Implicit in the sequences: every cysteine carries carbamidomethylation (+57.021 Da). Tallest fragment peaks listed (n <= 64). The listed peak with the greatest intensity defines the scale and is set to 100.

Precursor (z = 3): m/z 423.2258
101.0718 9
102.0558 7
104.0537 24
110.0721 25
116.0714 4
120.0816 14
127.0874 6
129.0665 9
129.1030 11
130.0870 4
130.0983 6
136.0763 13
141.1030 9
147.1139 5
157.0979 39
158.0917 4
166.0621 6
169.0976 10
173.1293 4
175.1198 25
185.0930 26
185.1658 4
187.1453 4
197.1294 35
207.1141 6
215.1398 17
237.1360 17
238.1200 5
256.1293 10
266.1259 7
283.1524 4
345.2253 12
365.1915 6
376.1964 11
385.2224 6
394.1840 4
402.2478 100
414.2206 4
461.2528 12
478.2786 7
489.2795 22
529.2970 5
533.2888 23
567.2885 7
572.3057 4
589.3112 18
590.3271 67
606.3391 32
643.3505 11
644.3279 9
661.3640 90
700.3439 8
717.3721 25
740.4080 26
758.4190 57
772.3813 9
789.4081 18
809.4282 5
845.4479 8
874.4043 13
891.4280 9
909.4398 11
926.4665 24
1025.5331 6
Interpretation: EIVHQQMGGLR
Estimated probability: 0.99
Elemental formula: C53H90N18O16S; Error: +4.2 ppm; Bond coverage: 7 of 10; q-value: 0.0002; Protein's organism: Enterobacter cloacae; Stretches of unproven order: E1-I2, G9-L10
Peak assignments: 175.1198 = y1; 345.2253 = y3; 402.2478 = y4; 533.2888 = y5; 789.4081 = y7; 926.4665 = y8; 1025.5331 = y9; 158.0917 = y1-NH3; 385.2224 = y4-NH3; 644.3279 = y6-NH3; 772.3813 = y7-NH3; 909.4398 = y8-NH3; 461.2528 = b4-H2O; 589.3112 = b5-H2O; 717.3721 = b6-H2O; 102.0558 = a1; 215.1398 = a2; 394.1840 = internal HQQ; 478.2786 = internal IVHQ; 101.0718 = imm. Q; 104.0537 = imm. M; 110.0721 = imm. H

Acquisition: Sample species: Enterobacter cloacae. Protease: trypsin. Acquisition instrument: Q Exactive Plus. The peak lists were processed by MaxQuant, which moves fragments of known charge to their 1+ m/z.